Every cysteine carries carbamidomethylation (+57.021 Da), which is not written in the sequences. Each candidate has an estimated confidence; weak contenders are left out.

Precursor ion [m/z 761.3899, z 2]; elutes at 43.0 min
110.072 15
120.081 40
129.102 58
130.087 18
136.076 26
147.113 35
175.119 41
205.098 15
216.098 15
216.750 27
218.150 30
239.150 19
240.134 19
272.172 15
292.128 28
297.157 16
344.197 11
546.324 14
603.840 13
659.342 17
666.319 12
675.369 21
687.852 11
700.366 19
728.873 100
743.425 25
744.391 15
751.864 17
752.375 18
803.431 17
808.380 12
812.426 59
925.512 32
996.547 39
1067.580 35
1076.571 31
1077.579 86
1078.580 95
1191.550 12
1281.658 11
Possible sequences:
#1 FGSYAALHENTLAK (99%)
Molecular formula: C69H104N18O21
Monoisotopic mass: 1520.7623 Da
Error: +1.9 ppm
Explained intensity: 47%
Bond coverage: 12 of 13
Protein: Phospholipase D1 (Pld1, Q9Z280)
Precursor neutral mass: 1520.765 Da
Fragment assignments: 147.113 (y1), 218.150 (y2), 546.324 (y5), 675.369 (y6), 812.426 (y7), 925.512 (y8), 996.547 (y9), 1067.580 (y10), 659.342 (y12++), 687.852 (y13++), 205.098 (b2), 292.128 (b3), 1191.550 (b11), 129.102 (y1-H2O), 130.087 (y1-NH3), 752.375 (precursor-H2O++), 216.098 (int(NT)), 110.072 (immonium H), 120.081 (immonium F), 136.076 (immonium Y)

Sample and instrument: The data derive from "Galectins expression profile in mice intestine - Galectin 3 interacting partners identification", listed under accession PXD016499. Material from Mus musculus was analysed. The sample was digested using trypsin. Fragmentation = HCD.